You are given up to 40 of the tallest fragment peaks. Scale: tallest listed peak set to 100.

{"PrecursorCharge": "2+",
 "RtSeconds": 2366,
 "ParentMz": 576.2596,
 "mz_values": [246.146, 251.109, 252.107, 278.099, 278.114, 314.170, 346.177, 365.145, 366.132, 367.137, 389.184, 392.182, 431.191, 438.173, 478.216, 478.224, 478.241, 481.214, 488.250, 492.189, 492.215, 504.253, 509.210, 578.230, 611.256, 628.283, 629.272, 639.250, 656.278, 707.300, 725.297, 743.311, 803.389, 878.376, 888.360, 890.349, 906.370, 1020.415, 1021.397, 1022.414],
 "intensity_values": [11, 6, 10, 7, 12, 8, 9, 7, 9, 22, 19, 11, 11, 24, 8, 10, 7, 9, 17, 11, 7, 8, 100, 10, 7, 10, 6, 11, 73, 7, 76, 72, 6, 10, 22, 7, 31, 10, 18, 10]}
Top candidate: NHDAAFSYNL (prob. 99%)
Formula: C51H70N14O17
Theoretical neutral mass: 1150.5043 Da
Precursor error: +0.3 ppm
Cleavages seen: 8 of 9
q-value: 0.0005
Residues the ladder does not order: N1-H2
Fragment ions:
y2	246.146
b2	252.107
int(YN)	278.114
int(SYN)	365.145
b3	367.137
y3-NH3	392.182
b4	438.173
a5	481.214
b5	509.210
a6	628.283
b6-NH3	639.250
b6	656.278
b7-H2O	725.297
b7	743.311
a8	878.376
b8-H2O	888.360
b8	906.370
b9	1020.415

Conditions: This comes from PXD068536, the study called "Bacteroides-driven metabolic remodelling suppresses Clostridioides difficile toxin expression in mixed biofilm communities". The sample comes from Phocaeicola dorei CL02T00C15. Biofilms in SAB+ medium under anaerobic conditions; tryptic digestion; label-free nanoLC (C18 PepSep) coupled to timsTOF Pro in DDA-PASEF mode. The sample: strain: CL02T00C15; medium: SAB+ broth. Digestion enzyme: trypsin. Analysis was carried out on timsTOF Pro.